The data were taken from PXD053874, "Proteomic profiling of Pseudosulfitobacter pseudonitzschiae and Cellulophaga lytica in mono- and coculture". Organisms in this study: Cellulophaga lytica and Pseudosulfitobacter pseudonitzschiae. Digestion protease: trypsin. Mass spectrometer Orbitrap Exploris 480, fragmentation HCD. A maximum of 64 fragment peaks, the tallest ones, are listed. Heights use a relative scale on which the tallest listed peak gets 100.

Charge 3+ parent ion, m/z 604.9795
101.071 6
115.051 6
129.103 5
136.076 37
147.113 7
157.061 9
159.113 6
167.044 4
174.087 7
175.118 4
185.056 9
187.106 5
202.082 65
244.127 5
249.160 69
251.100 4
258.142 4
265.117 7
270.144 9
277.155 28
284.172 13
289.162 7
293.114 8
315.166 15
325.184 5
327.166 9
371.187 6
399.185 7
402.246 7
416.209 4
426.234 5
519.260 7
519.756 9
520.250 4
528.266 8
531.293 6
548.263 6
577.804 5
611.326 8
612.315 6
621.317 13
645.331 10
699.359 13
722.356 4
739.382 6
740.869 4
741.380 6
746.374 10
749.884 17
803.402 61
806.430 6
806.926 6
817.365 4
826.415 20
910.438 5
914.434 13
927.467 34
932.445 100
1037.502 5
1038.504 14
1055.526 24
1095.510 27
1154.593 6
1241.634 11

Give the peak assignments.
101.071 → imm Q
129.103 → y1-H2O+
147.113 → y1+
159.113 → int. VS-CO
174.087 → a2+
185.056 → b2-NH3+
187.106 → int. VS
202.082 → b2+
244.127 → int. GVS
284.172 → y2+
315.166 → b3+
399.185 → b4-NH3+
416.209 → b4+
519.260 → y9-H2O++
519.756 → y9-NH3++
528.266 → y9++
577.804 → y10++
611.326 → y5+
612.315 → y11-H2O++
621.317 → y11++
699.359 → y13++
722.356 → y6-NH3+
739.382 → y6+
740.869 → y14-H2O++
741.380 → b8-NH3+
749.884 → y14++
806.430 → y15++
806.926 → y15++ 13C
826.415 → y7+
910.438 → y8-NH3+
927.467 → y8+
1037.502 → y9-H2O+
1038.504 → y9-NH3+
1055.526 → y9+
1154.593 → y10+
1241.634 → y11+

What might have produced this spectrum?
SNLTGVSVQTSQNNVHK - 99%
Probably mixed in: IYEGTNEINR/2 at m/z 604.80, with y1+ 175.118, b2+ 277.155, y2+ 289.162, y3+ 402.246, y4+ 531.293, y5+ 645.331, y7+ 803.402, y8+ 932.445, y9+ 1095.510